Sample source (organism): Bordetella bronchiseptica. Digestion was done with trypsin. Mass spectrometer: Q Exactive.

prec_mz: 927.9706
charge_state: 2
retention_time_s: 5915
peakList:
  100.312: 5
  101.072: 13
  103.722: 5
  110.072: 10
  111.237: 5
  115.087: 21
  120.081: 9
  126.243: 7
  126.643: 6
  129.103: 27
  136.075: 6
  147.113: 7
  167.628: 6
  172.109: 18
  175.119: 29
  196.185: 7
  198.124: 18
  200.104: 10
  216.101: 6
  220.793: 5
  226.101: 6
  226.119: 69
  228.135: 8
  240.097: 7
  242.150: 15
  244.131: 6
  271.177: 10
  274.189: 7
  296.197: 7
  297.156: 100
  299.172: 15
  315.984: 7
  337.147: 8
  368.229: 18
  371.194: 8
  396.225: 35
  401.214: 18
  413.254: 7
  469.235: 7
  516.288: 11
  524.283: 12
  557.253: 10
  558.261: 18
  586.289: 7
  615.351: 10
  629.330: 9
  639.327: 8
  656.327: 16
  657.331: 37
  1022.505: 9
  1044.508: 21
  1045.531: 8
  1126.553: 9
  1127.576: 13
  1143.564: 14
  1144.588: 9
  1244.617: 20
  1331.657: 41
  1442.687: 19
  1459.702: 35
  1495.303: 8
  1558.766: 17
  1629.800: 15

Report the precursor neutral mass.
Neutral mass = 2 × (m/z − 1.00728) = 1853.927 Da.

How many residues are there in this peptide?
Number of residues: 17.

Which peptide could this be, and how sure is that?
PQAVQSTVDNAEVNQVR
Confidence: 0.99
Lower-ranked matches: nothing close

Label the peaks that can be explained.
m/z 175.119: y1
m/z 274.189: y2
m/z 516.288: y4
m/z 615.351: y5
m/z 1044.508: y9
m/z 1143.564: y10
m/z 1244.617: y11
m/z 1331.657: y12
m/z 1459.702: y13
m/z 1558.766: y14
m/z 1629.800: y15
m/z 226.119: b2
m/z 297.156: b3
m/z 396.225: b4
m/z 524.283: b5
m/z 1126.553: y10-NH3
m/z 657.331: y12-H2O++
m/z 1442.687: y13-NH3
m/z 1022.505: b10-H2O
m/z 198.124: a2
m/z 368.229: a4
m/z 172.109: int(QA-CO)
m/z 200.104: int(QA)
m/z 228.135: int(VQ)
m/z 299.172: int(QAV)
m/z 101.072: imm. Q

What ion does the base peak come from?
mz=297.156; ion=b3; description=the first 3 residues (PQA), charge 1+